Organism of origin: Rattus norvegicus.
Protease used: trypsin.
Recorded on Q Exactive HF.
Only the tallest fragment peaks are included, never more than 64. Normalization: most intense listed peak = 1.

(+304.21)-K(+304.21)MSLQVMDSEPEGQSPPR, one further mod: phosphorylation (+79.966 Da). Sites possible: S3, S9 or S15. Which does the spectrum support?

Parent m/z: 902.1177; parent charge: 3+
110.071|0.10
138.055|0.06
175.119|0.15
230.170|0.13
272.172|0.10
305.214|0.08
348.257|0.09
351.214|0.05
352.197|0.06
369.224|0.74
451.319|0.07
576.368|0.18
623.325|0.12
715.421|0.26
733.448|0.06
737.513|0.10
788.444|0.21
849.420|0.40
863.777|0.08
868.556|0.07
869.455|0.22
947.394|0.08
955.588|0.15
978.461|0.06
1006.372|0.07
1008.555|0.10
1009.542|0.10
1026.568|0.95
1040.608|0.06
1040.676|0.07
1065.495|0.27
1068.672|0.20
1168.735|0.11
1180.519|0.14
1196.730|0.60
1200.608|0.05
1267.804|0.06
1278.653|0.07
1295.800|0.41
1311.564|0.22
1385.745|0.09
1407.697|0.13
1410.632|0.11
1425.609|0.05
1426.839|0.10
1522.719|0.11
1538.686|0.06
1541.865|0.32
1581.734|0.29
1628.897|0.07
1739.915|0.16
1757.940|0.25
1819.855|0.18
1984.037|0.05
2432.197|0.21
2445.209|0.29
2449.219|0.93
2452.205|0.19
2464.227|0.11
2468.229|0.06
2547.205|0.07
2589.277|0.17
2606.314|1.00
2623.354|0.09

Checked against y8 at 947.394, b9 at 1628.897 and b10 at 1757.940: S15 fits, no fit for S9. Looking at b5 at 1196.730, b6 at 1295.800 and b8 at 1541.865, the match is with S15, not with S3. The site turns out to be S15: (+304.21)-K(+304.21)MSLQVMDSEPEGQS(+79.97)PPR.

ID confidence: confident, 99%
Peak assignments: 175.119 y1, 272.172 y2, 305.214 tag ion, 351.214 y3-H2O, 352.197 y3-NH3, 369.224 y3, 623.325 y6-H3PO4, 737.513 b1, 849.420 y8-H3PO4, 868.556 b2, 869.455 prec-H3PO4(3+), 947.394 y8, 955.588 b3, 978.461 y9-H3PO4, 1040.676 a4, 1065.495 y10-H3PO4, 1068.672 b4, 1168.735 a5, 1180.519 y11-H3PO4, 1196.730 b5, 1267.804 a6, 1295.800 b6, 1311.564 y12-H3PO4, 1410.632 y13-H3PO4, 1426.839 b7, 1538.686 y14-H3PO4, 1541.865 b8, 1628.897 b9, 1739.915 b10-H2O, 1757.940 b10, 1984.037 b12